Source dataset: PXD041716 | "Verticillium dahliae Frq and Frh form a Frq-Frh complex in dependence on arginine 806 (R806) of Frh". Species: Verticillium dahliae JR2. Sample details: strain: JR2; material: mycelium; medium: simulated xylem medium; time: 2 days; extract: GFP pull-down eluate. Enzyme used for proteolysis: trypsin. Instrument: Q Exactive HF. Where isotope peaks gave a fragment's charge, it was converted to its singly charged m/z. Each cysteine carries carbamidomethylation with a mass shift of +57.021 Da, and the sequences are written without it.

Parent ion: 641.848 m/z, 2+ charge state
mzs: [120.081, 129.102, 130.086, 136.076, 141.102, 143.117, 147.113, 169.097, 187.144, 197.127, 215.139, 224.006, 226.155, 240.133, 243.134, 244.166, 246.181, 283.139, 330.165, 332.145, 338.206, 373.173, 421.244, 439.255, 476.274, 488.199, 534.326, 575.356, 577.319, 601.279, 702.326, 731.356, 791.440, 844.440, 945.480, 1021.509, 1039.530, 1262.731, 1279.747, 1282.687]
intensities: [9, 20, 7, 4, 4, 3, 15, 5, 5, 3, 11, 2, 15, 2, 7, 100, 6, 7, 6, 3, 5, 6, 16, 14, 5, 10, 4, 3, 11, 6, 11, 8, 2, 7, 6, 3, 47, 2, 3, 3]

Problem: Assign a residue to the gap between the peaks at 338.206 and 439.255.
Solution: Peak-to-peak difference 101.049; matches threonine (T), residue mass 101.048.

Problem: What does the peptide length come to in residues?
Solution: The peptide has 11 residues.

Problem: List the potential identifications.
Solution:
* (pyro)-QLLTLDEKDPK: 99%

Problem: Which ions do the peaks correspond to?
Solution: 129.102 (y1-H2O) | 130.086 (y1-NH3) | 147.113 (y1) | 187.144 (internal LT-CO) | 197.127 (a2) | 215.139 (internal LT) | 226.155 (y2-H2O) | 244.166 (y2) | 330.165 (internal TLD) | 338.206 (b3) | 373.173 (internal DEK) | 421.244 (b4-H2O) | 439.255 (b4) | 488.199 (internal DEKD) | 534.326 (b5-H2O) | 731.356 (y6) | 844.440 (y7) | 945.480 (y8) | 1039.530 (b9) | 1282.687 (prec)